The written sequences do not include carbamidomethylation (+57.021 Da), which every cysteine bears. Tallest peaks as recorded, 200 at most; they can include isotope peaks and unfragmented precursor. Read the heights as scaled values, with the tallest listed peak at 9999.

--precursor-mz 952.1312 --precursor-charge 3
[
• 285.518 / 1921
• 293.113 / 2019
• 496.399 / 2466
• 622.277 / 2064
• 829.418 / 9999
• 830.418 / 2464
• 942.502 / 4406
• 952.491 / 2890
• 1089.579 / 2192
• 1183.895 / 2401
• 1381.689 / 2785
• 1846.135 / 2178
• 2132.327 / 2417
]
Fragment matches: 829.42 y(7), 942.50 y(8) +L, 1089.58 y(9) +F, 1381.69 y(11) +YE, 293.11 YE internal, 830.42 y(7) 13C
Possible sequences:
#1 LLGCSCSGPESLLVYEFLPNQSLDR 0.60
Measured neutral mass: 2853.372 Da

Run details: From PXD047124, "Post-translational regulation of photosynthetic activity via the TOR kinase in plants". The biological source of the sample is Nicotiana benthamiana. The sample: material: leaf; treatment: biotin labelling; extract: streptavidin enrichment of biotinylated proteins. Enzyme: trypsin. MS/MS on Q Exactive, fragmentation by HCD.